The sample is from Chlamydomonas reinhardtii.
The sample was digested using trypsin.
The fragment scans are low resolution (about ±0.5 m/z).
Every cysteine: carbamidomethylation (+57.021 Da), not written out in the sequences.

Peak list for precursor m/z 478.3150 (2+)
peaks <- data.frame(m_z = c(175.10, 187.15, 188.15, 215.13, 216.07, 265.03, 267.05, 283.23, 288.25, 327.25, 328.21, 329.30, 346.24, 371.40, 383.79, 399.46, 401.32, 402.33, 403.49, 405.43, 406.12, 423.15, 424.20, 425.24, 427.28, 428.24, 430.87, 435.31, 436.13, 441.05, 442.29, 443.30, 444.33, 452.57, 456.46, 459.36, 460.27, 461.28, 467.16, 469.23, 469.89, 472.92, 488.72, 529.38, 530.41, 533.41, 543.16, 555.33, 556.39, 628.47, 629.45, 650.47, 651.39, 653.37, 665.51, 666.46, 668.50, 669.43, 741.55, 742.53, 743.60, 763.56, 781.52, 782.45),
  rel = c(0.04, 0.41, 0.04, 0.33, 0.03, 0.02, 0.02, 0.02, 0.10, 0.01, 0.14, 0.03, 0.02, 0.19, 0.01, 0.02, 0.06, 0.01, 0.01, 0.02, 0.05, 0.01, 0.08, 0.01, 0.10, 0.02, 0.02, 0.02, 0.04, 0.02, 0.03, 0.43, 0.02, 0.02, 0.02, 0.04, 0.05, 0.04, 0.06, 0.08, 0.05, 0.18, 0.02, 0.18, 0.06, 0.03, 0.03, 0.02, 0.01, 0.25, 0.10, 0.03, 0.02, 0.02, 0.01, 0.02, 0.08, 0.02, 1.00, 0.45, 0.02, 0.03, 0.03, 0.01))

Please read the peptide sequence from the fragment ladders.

For the precursor at m/z 478.3150 in charge state 2+, the neutral mass is 954.615 Da.

y ladder, read from the C-terminal end, beginning with water plus a proton (19.018):
y1 175.10: +156.08 = R
y2 288.25: +113.15 = L/I
y3 401.32: +113.07 = L/I
y4 529.38: +128.06 = K/Q
y5 628.47: +99.09 = V
y6 741.55: +113.08 = L/I
Delta mass, final y ion to intact peptide (MH+): 214.07 = possibly D + V, or L/I + T

We read the b series from the N-terminus, starting from a proton (1.007):
b2 215.13: +214.12 = possibly D + V, or L/I + T
b3 328.21: +113.08 = L/I
b4 427.28: +99.07 = V
b5 555.33: +128.05 = K/Q
b6 668.50: +113.17 = L/I
b7 781.52: +113.02 = L/I
From the final b ion to the whole peptide (MH+ minus water): 156.09 = R

Reading, N- to C-terminus: <gap 214.12>LV(K/Q)LLR (unresolved stretches are given as masses). L = Leu or Ile.

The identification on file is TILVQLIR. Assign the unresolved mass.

TI accounts for the 214.12 gap (calc. 214.132).
The peptide's calculated mass is 954.623 Da.

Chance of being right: 0.99
Peak labels: {"y1": 175.10, "y2": 288.25, "y3": 401.32, "y4": 529.38, "y5": 628.47, "y6": 741.55, "y6^2+": 371.40, "b2": 215.13, "b3": 328.21, "b4": 427.28, "b5": 555.33, "b6": 668.50, "b7": 781.52, "b6-H2O": 650.47, "b7-H2O": 763.56, "a2": 187.15, "precursor-H2O^2+": 469.23, "y3 isotope": 402.33, "b4 isotope": 428.24, "y4 isotope": 530.41, "y5 isotope": 629.45, "b6 isotope": 669.43, "y6 isotope": 742.53, "b7 isotope": 782.45}